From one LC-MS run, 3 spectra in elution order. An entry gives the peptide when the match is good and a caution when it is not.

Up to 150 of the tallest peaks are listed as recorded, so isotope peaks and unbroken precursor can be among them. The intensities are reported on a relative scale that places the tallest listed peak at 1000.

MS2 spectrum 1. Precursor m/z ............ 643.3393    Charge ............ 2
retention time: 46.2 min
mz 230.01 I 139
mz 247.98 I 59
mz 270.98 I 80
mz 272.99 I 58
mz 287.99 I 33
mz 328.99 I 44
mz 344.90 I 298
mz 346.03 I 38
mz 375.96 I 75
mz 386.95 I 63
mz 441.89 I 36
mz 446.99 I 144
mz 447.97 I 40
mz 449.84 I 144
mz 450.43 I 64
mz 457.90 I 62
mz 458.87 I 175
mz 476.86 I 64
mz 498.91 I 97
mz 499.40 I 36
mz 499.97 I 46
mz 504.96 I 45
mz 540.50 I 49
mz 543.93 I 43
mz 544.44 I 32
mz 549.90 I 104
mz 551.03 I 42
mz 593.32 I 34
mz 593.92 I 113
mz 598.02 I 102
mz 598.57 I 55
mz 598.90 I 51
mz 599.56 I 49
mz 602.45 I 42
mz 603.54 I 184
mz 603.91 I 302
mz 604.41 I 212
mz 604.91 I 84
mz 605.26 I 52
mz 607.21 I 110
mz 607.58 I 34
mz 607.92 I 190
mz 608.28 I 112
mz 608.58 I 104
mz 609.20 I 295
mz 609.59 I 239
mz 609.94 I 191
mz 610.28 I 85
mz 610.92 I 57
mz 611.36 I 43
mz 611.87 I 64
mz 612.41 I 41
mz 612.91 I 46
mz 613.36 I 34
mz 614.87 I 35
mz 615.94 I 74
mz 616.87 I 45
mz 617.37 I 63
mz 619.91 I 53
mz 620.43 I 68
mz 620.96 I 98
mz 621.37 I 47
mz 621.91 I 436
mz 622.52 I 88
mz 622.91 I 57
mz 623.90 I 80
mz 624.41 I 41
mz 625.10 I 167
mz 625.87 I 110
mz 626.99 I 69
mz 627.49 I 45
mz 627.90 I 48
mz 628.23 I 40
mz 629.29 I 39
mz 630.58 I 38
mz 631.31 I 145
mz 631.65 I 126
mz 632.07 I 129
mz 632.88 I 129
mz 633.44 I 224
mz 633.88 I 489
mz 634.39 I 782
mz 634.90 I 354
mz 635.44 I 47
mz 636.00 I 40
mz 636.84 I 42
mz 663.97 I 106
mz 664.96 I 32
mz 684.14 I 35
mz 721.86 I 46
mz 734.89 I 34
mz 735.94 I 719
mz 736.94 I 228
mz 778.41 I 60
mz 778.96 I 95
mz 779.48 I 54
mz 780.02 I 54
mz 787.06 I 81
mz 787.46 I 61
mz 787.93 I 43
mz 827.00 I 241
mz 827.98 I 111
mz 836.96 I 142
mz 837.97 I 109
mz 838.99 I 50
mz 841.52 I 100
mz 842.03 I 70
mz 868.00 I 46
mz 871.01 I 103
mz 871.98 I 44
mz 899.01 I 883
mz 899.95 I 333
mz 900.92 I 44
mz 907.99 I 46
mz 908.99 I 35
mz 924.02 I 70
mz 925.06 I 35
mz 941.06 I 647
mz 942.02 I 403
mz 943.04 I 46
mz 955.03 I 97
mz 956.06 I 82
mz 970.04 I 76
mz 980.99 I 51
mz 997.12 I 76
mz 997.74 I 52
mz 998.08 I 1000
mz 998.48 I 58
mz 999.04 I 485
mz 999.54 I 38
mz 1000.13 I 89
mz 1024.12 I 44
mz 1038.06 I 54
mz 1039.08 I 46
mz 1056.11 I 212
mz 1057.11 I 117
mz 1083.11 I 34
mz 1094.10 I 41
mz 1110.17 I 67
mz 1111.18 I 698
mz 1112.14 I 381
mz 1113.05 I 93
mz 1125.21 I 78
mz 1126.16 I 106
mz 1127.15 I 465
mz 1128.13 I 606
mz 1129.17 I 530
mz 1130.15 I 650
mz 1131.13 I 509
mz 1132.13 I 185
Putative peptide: (tmt)-N(deam)NYNYVIR (confidence 85%); or (tmt)-NN(deam)YNYVIR (confidence 10%)
Localization is not certain.
Protein's organism: Homo sapiens
Assigned peaks for the leading candidate: {"998.08": "b6", "899.01": "b5", "735.94": "b4", "1111.18": "b7", "941.06": "y7", "633.88": "parent-18^2+", "621.91": "b3", "942.02": "y7 isotope", "1112.14": "b7 isotope", "899.95": "b5 isotope", "603.91": "b3-18", "344.90": "b1", "827.00": "y6", "736.94": "b4 isotope", "458.87": "b2", "593.92": "a3", "827.98": "y6 isotope", "663.97": "y5", "549.90": "y4", "386.95": "y3", "551.03": "y4 isotope", "441.89": "b2-17", "287.99": "y2", "664.96": "y5 isotope"}

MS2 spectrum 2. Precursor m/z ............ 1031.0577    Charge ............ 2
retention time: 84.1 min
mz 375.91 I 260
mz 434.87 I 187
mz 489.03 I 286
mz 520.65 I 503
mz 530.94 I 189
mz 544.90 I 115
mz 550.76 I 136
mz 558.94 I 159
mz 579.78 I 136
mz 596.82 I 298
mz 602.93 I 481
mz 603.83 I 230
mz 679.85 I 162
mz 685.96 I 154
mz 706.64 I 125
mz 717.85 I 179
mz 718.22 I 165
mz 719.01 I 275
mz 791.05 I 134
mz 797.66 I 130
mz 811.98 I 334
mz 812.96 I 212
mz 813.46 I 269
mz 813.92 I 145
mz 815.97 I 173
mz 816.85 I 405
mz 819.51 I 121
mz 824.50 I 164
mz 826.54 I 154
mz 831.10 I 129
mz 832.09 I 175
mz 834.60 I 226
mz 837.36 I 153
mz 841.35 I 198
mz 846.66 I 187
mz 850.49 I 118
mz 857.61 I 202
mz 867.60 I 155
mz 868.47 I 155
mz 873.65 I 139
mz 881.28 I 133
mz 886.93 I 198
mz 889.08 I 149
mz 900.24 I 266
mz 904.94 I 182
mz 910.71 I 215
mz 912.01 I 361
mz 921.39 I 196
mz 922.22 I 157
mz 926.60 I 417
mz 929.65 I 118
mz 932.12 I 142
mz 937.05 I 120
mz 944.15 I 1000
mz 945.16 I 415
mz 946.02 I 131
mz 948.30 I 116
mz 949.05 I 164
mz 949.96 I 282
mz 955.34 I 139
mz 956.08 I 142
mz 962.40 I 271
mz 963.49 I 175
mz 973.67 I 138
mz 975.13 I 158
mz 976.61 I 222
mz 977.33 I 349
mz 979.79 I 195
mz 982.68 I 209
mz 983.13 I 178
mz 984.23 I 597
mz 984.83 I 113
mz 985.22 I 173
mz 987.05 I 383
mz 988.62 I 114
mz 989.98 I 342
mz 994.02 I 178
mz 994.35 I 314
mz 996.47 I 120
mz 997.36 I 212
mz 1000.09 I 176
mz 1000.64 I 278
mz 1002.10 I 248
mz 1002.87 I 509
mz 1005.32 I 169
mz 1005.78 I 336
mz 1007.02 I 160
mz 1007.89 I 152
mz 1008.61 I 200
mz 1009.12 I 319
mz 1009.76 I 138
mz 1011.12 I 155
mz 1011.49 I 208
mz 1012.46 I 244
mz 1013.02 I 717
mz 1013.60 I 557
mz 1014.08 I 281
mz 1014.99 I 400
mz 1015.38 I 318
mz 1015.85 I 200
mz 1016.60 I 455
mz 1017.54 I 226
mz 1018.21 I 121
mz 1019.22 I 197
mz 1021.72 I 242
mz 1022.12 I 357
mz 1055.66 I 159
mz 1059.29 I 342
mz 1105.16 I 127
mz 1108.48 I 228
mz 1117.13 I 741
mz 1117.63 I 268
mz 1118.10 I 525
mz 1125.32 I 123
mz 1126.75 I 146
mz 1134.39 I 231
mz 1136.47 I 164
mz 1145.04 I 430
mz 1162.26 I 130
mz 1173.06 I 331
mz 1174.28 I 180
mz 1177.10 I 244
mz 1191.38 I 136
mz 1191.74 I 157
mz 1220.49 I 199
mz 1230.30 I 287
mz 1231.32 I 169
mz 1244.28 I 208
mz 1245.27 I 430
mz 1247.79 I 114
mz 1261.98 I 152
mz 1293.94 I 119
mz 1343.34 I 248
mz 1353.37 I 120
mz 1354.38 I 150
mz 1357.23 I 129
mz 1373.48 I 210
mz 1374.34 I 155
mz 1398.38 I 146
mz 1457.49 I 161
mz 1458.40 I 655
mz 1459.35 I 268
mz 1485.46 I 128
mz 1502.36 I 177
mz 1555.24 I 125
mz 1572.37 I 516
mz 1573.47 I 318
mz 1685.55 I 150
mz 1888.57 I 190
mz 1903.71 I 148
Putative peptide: (tmt)-DTLQEAN(deam)DILN(deam)NLK(tmt) (confidence 65%); or (tmt)-DTLQEAN(deam)DILNN(deam)LK(tmt) (confidence 30%)
Localization is not certain.
Protein's organism: Homo sapiens
Assigned peaks for the leading candidate: {"944.15": "y6", "1117.13": "b8", "1458.40": "b11", "984.23": "b7-18", "1572.37": "b12", "602.93": "y3", "1245.27": "y9", "945.16": "y6 isotope", "1022.12": "parent-18^2+", "1059.29": "y7", "1573.47": "b12 isotope", "1230.30": "b9", "489.03": "y2", "1459.35": "b11 isotope", "375.91": "y1", "1343.34": "b10", "1002.10": "b7", "603.83": "y3 isotope", "530.94": "a3", "1502.36": "y11", "815.97": "b5", "1231.32": "b9 isotope", "718.22": "y4", "558.94": "b3", "1685.55": "b13", "831.10": "y5"}

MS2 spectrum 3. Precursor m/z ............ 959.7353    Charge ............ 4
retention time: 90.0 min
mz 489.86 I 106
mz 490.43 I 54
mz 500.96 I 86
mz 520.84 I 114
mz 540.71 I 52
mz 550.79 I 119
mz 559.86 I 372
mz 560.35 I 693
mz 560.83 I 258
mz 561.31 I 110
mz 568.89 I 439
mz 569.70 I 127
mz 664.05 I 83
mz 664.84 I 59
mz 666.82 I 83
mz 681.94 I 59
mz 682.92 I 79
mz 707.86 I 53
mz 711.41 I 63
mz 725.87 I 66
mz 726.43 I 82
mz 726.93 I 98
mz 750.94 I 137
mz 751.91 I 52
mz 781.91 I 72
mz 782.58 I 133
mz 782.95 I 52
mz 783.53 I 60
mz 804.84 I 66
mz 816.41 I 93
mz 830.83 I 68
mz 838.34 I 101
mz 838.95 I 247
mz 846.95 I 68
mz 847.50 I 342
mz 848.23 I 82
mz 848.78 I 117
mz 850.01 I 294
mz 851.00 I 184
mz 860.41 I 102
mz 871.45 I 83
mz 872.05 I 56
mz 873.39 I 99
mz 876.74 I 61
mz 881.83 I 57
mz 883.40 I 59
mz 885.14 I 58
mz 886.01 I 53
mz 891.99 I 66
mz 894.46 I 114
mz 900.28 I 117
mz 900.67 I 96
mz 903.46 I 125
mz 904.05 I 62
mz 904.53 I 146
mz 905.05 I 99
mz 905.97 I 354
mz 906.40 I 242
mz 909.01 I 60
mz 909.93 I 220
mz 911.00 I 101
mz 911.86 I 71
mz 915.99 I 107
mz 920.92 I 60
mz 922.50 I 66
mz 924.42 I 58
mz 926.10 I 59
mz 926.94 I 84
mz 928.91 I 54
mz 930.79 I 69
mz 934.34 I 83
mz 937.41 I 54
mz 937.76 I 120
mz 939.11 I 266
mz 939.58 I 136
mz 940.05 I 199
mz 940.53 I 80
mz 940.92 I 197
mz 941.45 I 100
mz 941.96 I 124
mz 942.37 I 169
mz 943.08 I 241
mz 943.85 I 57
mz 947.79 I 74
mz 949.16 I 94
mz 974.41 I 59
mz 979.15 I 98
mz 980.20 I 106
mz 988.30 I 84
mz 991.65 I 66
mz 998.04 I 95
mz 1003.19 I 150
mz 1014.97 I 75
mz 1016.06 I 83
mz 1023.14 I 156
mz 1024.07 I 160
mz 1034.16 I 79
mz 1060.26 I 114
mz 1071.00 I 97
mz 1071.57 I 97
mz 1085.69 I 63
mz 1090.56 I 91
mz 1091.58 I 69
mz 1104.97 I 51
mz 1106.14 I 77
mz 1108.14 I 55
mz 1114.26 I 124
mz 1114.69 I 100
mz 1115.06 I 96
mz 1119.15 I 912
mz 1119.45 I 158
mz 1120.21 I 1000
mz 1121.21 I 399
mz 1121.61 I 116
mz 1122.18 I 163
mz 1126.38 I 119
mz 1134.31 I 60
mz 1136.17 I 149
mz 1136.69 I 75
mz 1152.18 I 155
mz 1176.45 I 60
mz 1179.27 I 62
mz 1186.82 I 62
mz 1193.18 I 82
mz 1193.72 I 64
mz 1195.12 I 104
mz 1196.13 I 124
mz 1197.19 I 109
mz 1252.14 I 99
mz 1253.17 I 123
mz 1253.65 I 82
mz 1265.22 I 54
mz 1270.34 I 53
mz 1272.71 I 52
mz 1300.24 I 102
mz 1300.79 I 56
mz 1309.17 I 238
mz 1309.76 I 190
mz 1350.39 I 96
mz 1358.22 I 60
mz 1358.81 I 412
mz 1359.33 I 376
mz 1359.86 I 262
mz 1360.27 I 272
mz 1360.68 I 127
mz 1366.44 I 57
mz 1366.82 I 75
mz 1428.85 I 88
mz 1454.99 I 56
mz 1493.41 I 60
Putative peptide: (tmt)-ATVYSVEQDNDLELADAYYLGGVPPDQLPPSLR isolated at M+1 (confidence 70%)
Assigned peaks: {"1119.15": "y10", "560.35": "y10^2+", "568.89": "y5", "1358.81": "b23^2+", "850.01": "b6", "851.00": "b6 isotope", "750.94": "b5", "569.70": "y5 isotope", "1195.12": "b19^2+", "979.15": "b7 or y18^2+", "500.96": "b3", "664.05": "b4", "681.94": "y6", "751.91": "b5 isotope"}

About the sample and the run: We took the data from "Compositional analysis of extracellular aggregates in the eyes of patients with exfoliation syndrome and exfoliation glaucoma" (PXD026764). Species: Homo sapiens. Recorded for this sample: material: lens capsule; fraction: 21% acetonitrile elution step. The enzyme used for digestion was trypsin. The measurements used Orbitrap Fusion as the mass spectrometer and CID for fragmentation. Fragments were measured at unit resolution, so match them within 0.5 m/z.